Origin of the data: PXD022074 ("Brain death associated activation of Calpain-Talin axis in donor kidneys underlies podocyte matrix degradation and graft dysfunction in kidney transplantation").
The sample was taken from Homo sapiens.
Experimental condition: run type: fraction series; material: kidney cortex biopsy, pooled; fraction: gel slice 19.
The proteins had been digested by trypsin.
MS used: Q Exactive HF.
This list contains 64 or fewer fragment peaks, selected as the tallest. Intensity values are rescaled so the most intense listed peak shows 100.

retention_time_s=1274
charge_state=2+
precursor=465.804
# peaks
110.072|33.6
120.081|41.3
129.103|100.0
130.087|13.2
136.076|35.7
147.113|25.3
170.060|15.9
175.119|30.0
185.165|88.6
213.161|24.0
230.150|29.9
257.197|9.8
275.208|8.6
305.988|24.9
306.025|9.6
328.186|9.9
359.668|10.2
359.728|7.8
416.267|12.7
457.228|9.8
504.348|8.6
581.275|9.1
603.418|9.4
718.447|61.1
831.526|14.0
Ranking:
* VLDVTKKK [0.99]
Formula: C42H79N11O12; Calculated mass: 929.5910 Da; Intensity explained: 66%; Bonds covered: 6 of 7; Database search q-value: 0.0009; Precursor neutral mass: 929.593 Da; Order not fixed by the main ion series: T5-K6
Peaks accounted for:
y1-H2O: 129.103
a2: 185.165
y6: 718.447
int. TK: 230.150
y1: 147.113
b2: 213.161
y7: 831.526
y1-NH3: 130.087
y7++: 416.267
b3: 328.186
y2-H2O: 257.197
y5: 603.418
y4: 504.348
y2: 275.208
y6++: 359.728